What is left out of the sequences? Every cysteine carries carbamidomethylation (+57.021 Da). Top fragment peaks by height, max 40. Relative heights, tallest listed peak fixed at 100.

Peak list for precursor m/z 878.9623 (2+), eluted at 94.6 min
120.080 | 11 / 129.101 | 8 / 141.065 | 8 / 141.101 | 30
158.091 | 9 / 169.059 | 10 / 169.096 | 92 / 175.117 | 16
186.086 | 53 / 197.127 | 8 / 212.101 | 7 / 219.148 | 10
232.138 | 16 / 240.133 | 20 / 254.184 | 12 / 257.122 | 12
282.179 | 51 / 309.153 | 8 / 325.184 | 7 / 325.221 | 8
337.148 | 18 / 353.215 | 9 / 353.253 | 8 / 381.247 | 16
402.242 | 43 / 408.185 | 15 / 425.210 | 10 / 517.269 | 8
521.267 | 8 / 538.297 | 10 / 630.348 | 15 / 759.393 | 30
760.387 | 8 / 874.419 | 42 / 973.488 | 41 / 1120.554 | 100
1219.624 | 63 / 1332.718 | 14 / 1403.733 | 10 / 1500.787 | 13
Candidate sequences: {"ANAPAIVFVDEIDAVGR": "99%"}
Mods: none | Monoisotopic mass: 1755.9155 Da | Share of listed intensity explained: 89% | Bonds covered: 14 of 16 | Protein: ATP-dependent zinc metalloprotease FtsH (ftsH, Q9X8I4) | Protein positions: 250-266 | Organism: Streptomyces coelicolor | Order taken from the database: A1-N2, A14-V15
Annotated peaks:
175.117 y1 +R
232.138 y2 +G
402.242 y4 +AV
517.269 y5 +D
630.348 y6 +I
759.393 y7 +E
874.419 y8 +D
973.488 y9 +V
1120.554 y10 +F
1219.624 y11 +V
1332.718 y12 +I
1403.733 y13 +A
1500.787 y14 +P
186.086 b2 +AN
257.122 b3 +A
425.210 b5 +PA
538.297 b6 +I
169.059 b2-17
337.148 b4-17
408.185 b5-17
521.267 b6-17
158.091 a2
141.101 int AP-28
169.096 int AP
240.133 int APA
282.179 int PAI
353.215 int APAI
381.247 int PAIV
120.080 F immonium

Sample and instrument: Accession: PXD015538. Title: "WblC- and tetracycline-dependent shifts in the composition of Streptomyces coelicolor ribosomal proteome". Species of origin: Streptomyces coelicolor A3(2). Sample details: strain: A3(2); material: 70S ribosome fraction; genotype: wild type; treatment: untreated. Digestion protease: trypsin. Acquisition details: instrument Q Exactive, fragmentation HCD.